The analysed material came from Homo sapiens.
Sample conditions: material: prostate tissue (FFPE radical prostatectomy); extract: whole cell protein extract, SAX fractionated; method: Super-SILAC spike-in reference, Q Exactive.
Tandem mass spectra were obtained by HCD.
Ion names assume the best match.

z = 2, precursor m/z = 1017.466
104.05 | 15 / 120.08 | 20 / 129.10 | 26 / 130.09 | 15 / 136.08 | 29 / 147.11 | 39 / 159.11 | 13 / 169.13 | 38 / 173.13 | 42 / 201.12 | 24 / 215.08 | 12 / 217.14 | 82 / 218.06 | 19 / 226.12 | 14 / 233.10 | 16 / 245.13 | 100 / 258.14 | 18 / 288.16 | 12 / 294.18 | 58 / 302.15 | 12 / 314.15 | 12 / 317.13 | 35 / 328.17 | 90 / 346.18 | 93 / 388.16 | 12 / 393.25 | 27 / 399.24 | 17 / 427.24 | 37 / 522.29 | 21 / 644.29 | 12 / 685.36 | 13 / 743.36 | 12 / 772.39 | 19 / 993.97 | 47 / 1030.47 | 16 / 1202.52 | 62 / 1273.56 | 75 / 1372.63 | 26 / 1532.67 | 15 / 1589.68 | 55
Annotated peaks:
104.05,immonium M
120.08,immonium F
129.10,y_1-18
130.09,y_1-17
136.08,immonium Y
147.11,y_1
173.13,internal-TV-28
201.12,internal-TV
215.08,internal-MT-18
217.14,a_2
218.06,internal-GC[+57.0215]
233.10,internal-MT
245.13,b_2
258.14,internal-TVG
294.18,y_2
317.13,internal-VGC[+57.0215]
328.17,b_3-18
346.18,b_3
388.16,internal-GC[+57.0215]VA
393.25,y_3
427.24,b_4-18
522.29,y_4
644.29,b_6-18
685.36,y_5
743.36,b_7-18
772.39,y_6
1030.47,y_8
1202.52,y_10
1273.56,y_11
1372.63,y_12
1532.67,y_13
1589.68,y_14
First choice: IMTVGC[+57.0215]VAGDEESYEVFK (0.99)
Formula: C88H136N20O31S2
Calculated monoisotopic mass: 2032.9122 Da
Intensity explained: 87%
Observed mass: 2032.917 Da